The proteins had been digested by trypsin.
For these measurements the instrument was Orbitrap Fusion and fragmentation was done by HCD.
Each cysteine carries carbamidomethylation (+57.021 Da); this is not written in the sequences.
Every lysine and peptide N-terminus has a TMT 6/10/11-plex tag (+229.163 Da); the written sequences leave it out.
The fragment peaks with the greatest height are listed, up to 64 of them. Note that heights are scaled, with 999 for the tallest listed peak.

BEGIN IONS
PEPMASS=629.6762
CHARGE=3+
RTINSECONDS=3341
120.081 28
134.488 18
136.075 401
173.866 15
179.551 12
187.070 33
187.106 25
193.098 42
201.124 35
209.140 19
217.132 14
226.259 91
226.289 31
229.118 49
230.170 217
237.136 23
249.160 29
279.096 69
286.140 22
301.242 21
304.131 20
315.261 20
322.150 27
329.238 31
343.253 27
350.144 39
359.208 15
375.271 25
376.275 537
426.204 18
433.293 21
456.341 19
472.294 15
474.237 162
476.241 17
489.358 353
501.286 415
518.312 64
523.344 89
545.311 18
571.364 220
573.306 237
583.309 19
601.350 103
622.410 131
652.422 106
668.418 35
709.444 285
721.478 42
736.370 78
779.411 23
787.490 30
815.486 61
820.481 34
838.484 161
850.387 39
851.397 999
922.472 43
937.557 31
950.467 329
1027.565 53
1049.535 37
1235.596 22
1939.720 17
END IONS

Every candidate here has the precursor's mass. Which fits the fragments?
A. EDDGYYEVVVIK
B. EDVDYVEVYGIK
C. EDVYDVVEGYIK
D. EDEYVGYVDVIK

EDVYDVVEGYIK (C). b and y ions with a match: 4 for A, 9 for B, 14 for C and 4 for D.

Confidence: 99%
Fragment assignments: 376.275 is y1; 489.358 is y2; 652.422 is y3; 709.444 is y4; 838.484 is y5; 937.557 is y6; 359.208 is b1; 474.237 is b2; 573.306 is b3; 736.370 is b4; 851.397 is b5; 950.467 is b6; 1049.535 is b7; 1235.596 is b9; 820.481 is y5-H2O; 545.311 is a3; 922.472 is a6; 187.070 is internal EG; 201.124 is internal VE-CO; 229.118 is internal VE; 279.096 is internal YD; 286.140 is internal VEG; 136.075 is immonium Y; 230.170 is tag ion